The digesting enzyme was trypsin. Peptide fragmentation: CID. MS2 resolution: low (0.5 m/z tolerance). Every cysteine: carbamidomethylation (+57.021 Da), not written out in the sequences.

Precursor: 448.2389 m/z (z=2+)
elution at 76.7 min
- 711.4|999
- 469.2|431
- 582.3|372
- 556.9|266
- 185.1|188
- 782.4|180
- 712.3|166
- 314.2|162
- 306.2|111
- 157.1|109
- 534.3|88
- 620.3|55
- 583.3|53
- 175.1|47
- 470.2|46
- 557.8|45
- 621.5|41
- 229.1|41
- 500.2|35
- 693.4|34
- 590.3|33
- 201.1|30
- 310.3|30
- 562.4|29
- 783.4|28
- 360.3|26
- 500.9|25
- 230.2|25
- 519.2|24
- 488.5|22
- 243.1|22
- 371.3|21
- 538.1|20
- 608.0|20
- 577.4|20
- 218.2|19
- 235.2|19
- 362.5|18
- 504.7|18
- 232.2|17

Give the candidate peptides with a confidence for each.
LAELYMR [confident, 99%]

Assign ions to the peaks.
157.1 a2 or y1-H2O
175.1 y1
185.1 b2
306.2 y2
314.2 b3
469.2 y3
470.2 y3 13C
562.4 a5
582.3 y4
583.3 y4 13C
590.3 b5
711.4 y5
712.3 y5 13C
782.4 y6
783.4 y6 13C

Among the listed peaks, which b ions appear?
b2, b3 and b5.

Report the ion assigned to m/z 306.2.
What appears at m/z 306.2 is y2, namely the last 2 residues (MR), charge 1+.

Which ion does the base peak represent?
Assignment for m/z 711.4: y5, i.e. the last 5 residues (ELYMR), charge 1+.